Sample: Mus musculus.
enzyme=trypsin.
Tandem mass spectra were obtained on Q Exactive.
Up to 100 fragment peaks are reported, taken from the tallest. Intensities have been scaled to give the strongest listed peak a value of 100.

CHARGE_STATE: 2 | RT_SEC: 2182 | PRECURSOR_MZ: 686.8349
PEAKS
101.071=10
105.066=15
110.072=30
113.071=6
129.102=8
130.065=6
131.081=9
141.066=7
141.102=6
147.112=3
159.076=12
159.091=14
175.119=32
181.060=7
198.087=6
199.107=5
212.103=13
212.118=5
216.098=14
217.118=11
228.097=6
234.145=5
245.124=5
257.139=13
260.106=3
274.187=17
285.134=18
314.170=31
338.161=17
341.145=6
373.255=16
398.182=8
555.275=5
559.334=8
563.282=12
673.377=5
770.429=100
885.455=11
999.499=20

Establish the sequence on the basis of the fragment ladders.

The neutral mass is 1371.655 Da for the 2+ precursor at m/z 686.8349.

y-ion ladder, read starting at the C-terminus, from H2O plus a proton (19.018):
y1 175.119: +156.101 = R
y2 274.187: +99.068 = V
y3 373.255: +99.068 = V
y4 559.334: +186.079 = W
y5 673.377: +114.043 = N
y6 770.429: +97.052 = P
y7 885.455: +115.026 = D
y8 999.499: +114.044 = N
Intact peptide (MH+) less the final y ion: 373.16 = a gap, left open

That gives [373.16]NDPNWVVR; these steps do not settle the rest.

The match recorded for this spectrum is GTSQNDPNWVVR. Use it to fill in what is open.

373.16 = GTSQ (calculated 373.160)
Whole peptide: calculated 1371.653 Da, measured 1371.655.

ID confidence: 0.99
Interpreted peaks: {"101.07": "immonium Q", "131.08": "a2", "141.07": "b2-18", "159.08": "b2", "159.09": "immonium W", "175.12": "y1", "198.09": "internal SQ-18", "212.10": "internal PN", "216.10": "internal SQ", "228.10": "b3-18", "274.19": "y2", "373.26": "y3", "398.18": "internal PNW", "555.28": "y9-18^2", "559.33": "y4", "673.38": "y5", "770.43": "y6", "885.46": "y7", "999.50": "y8"}